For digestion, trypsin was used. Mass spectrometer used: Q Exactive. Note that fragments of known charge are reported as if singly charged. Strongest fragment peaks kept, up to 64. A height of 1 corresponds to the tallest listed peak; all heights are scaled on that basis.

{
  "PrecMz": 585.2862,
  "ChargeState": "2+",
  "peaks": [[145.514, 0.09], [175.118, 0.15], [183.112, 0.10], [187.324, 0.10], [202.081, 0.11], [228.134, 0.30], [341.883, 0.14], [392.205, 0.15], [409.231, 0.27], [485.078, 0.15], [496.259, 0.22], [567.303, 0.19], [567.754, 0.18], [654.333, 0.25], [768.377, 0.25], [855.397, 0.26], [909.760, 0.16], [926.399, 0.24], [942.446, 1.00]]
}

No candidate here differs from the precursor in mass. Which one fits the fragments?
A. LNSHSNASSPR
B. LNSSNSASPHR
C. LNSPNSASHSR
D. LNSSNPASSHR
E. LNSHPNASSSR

Option B: LNSSNSASPHR.

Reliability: secure
Interpreted peaks:
y1	175.118
internal NS	202.081
b2	228.134
y3-NH3	392.205
y3	409.231
y4	496.259
y5	567.303
y6	654.333
y7	768.377
y8	855.397
y9	942.446